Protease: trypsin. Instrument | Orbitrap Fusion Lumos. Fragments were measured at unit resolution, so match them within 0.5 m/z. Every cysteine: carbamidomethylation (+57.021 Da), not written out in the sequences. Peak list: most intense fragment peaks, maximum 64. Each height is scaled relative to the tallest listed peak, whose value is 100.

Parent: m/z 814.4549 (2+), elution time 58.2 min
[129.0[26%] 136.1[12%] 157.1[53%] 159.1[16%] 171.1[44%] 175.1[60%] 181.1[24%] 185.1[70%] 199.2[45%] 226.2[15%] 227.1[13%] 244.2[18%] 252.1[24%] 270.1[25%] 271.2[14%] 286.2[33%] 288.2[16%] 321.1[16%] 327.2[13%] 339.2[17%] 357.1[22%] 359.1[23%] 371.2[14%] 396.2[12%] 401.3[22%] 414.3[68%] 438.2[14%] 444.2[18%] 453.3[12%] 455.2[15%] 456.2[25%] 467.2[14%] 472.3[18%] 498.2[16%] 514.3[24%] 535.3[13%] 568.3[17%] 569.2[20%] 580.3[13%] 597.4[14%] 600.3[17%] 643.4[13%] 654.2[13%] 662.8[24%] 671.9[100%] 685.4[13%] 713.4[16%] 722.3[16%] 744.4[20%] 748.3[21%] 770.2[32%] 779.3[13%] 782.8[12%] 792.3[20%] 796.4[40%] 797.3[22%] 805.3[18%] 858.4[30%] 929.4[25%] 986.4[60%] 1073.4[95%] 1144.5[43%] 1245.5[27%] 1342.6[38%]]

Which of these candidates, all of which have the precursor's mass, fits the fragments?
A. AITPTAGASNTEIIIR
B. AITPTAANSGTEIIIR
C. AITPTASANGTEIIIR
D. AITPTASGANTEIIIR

Which one? D, AITPTASGANTEIIIR.

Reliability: firm, 99%
Peak assignments:
  175.1 y1
  288.2 y2
  514.3 y4
  643.4 y5
  744.4 y6
  858.4 y7
  929.4 y8
  986.4 y9
  1073.4 y10
  1144.5 y11
  1245.5 y12
  1342.6 y13
  671.9 y13++
  722.3 y14++
  185.1 b2
  286.2 b3
  770.2 b9
  270.1 y2-H2O
  456.2 a5
  157.1 a2 or y1-H2O
  805.3 precursor-H2O++